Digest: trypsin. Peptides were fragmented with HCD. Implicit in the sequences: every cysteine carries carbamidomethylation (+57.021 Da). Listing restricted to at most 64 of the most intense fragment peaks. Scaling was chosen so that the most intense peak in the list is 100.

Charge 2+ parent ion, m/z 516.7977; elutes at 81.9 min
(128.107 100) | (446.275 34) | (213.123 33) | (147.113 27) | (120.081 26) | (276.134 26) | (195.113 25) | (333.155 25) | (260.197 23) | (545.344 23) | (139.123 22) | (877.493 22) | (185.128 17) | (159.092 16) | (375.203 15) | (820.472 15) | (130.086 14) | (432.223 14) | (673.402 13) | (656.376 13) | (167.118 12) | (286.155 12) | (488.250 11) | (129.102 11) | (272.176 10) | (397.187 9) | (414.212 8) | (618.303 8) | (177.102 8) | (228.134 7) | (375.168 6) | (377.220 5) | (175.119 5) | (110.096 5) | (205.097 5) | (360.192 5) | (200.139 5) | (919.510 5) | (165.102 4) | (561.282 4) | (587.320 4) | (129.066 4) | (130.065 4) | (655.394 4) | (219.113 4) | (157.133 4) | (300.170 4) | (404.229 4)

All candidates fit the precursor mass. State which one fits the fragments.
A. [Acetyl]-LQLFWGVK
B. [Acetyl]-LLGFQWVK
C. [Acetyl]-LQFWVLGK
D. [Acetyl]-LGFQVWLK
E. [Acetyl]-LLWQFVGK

Option D: [Acetyl]-LGFQVWLK. The b and y ion matches total 2 for A, 2 for B, 2 for C, 11 for D and 2 for E.

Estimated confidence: very strong, 99%
Peak annotations: 120.08 = immonium F, 128.11 = a1, 129.10 = y1-H2O, 130.09 = y1-NH3, 147.11 = y1, 159.09 = immonium W, 177.10 = int. GF-CO, 185.13 = a2, 195.11 = b2-H2O, 200.14 = int. QV-CO, 205.10 = int. GF, 213.12 = b2, 228.13 = int. QV, 260.20 = y2, 272.18 = int. WL-CO, 276.13 = int. FQ, 286.16 = int. VW, 300.17 = int. WL, 333.16 = int. GFQ, 360.19 = b3, 375.20 = int. FQV, 414.21 = int. QVW, 432.22 = int. GFQV, 446.28 = y3, 488.25 = b4, 545.34 = y4, 561.28 = int. FQVW, 587.32 = b5, 656.38 = y5-NH3, 673.40 = y5, 820.47 = y6, 877.49 = y7